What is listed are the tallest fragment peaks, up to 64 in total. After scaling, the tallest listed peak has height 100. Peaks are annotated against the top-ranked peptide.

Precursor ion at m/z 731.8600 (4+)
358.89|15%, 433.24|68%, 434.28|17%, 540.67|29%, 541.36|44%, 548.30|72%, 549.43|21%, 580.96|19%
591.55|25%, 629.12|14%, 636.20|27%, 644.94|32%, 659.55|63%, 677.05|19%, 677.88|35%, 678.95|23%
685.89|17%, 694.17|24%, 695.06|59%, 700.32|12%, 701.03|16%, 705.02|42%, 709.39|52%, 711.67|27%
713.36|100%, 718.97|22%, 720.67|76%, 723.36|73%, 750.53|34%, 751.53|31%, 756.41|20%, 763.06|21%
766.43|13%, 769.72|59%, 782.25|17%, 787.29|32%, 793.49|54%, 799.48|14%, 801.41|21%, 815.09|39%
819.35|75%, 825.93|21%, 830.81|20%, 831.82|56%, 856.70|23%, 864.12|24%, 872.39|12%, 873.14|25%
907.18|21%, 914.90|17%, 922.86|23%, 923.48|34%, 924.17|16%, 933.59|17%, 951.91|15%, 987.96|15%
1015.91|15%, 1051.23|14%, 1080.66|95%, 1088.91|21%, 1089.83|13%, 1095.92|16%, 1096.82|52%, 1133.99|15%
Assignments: {"y_2 +GK(tmt)": 433.24, "y_3 +D": 548.30, "y_4 +W(diox)": 766.43, "y_7^2 +HQE": 580.96, "y_8^2 +Q": 644.94, "y_12^2": 815.09, "y_13^2 +D": 872.39, "y_14^2 +T": 922.86, "y_17^2 +C(cam)NF": 1133.99, "b_5": 819.35, "b_6 +N": 933.59, "b_12^2": 769.72, "b_15^2 +VQH": 951.91, "b_5-H2O": 801.41, "y_2+i": 434.28, "y_3+i": 549.43}
Peptide call: (tmt)-TQTVC(cam)NFTDGALVQHQEW(diox)DGK(tmt) [fairly confident, 85%]
PTMs: a TMT 6/10/11-plex tag on the N-terminus, carbamidomethylation on C5, dioxidation on W18 and a TMT 6/10/11-plex tag on K21 | Monoisotopic mass: 2923.4176 Da | Intensity explained: 25% | Backbone bonds with an ion: 13 of 20 | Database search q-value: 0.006 | Neutral mass: 2923.411 Da | Stretches of unproven order: T1-V4, G10-L12, Q16-E17, G20-K21

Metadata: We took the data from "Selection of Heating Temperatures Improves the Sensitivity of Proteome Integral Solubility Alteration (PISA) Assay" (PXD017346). Organism(s): Homo sapiens. Sample conditions: material: cell line lysate. Proteolysis was carried out with trypsin. Precursors were fragmented using CID; instrument: Orbitrap Fusion. Fragment masses are of low resolution, good to about 0.5 m/z.